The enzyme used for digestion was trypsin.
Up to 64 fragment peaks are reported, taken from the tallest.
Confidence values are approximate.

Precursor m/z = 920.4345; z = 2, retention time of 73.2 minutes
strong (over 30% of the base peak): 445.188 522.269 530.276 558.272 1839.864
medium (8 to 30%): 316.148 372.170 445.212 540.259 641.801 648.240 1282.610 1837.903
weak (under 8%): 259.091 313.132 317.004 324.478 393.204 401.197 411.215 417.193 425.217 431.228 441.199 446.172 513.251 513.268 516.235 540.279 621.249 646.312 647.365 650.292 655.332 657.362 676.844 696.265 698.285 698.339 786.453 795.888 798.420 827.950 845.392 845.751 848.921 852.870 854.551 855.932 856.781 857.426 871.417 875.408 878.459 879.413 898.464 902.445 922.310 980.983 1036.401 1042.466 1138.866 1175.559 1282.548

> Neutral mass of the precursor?
M = (m/z − 1.00728) × 2 = 1838.854 Da.

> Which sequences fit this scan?
SVEEIPEEEYLPFMK, confident, 99%

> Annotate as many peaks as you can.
{"int EE": 259.091, "b3": 316.148, "a4": 417.193, "y3": 425.217, "b4": 445.188, "y4": 522.269, "a5": 530.276, "b5-H2O": 540.259, "b5": 558.272, "y10^2": 641.801, "b6": 655.332, "y11^2": 698.339, "y6": 798.420, "b9": 1042.466, "y10": 1282.610, "p": 1839.864}

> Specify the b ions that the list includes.
b3, b4, b5, b6 and b9.

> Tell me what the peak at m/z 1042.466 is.
The annotation at m/z 1042.466 is b9, which stands for the first 9 residues (SVEEIPEEE), charge 1+.

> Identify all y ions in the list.
y3, y4, y6, y10 and y11.

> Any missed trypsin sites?
Zero.